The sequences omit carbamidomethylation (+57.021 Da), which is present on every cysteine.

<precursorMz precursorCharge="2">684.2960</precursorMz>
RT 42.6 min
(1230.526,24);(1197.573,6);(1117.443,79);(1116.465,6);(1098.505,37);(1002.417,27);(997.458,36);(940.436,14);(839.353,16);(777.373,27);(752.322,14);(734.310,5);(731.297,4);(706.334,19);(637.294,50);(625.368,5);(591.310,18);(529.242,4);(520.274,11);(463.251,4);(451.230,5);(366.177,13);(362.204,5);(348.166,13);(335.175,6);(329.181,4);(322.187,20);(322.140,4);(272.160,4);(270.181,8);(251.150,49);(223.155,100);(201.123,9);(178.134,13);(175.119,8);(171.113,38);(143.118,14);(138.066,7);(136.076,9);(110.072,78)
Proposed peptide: HIDYSN[Deamidated]GEEFR
Certainty: almost certain
Monoisotopic mass: 1366.5790 Da; Precursor error: -1.1 ppm; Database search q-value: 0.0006; Source protein: Uncharacterized protein (PBR_0146, D8DXW1); Taxon: Segatella baroniae; Order not shown by the fragments: G7-E8
Labelled peaks: y1 = 175.119 | y2 = 322.187 | y3 = 451.230 | y5 = 637.294 | y6 = 752.322 | y7 = 839.353 | y8 = 1002.417 | y9 = 1117.443 | y10 = 1230.526 | b2 = 251.150 | b3 = 366.177 | b4 = 529.242 | b6 = 731.297 | y6-H2O = 734.310 | b3-H2O = 348.166 | a2 = 223.155 | H immonium = 110.072 | Y immonium = 136.076

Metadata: The sample was taken from Segatella baroniae B14. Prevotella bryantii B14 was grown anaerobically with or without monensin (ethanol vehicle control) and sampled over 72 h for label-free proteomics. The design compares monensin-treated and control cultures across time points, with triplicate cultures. The sample: strain: B14; material: cells; medium: M2-B. Proteins were cut into peptides with trypsin. The instrument was Q Exactive HF, and the fragmentation method was HCD.